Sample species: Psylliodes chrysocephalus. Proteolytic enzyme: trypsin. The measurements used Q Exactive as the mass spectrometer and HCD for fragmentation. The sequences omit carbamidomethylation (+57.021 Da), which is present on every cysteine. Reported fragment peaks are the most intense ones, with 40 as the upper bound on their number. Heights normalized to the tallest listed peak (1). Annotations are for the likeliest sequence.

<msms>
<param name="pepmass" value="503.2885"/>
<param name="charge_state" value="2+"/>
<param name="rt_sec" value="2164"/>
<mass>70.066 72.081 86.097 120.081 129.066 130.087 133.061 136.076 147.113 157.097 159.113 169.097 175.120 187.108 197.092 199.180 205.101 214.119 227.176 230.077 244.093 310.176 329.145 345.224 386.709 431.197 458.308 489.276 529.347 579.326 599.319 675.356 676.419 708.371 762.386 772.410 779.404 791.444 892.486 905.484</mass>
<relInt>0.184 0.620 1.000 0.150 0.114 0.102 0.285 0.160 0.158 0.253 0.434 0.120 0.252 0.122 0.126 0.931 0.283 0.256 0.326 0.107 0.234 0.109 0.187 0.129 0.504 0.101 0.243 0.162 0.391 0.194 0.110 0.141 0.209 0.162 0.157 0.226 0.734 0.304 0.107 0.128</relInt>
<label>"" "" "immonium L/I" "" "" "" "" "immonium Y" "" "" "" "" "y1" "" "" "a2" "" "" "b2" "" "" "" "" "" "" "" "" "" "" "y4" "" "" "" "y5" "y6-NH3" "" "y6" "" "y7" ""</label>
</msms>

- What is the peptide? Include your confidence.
  LLAEYLQR
Assignment confidence: 0.99
Likely co-fragmented peptide: VNDFALAVR (2+, m/z 502.78): 214.119 -> b2; 329.145 -> b3; 345.224 -> y3; 458.308 -> y4; 529.347 -> y5; 676.419 -> y6; 791.444 -> y7; 905.484 -> y8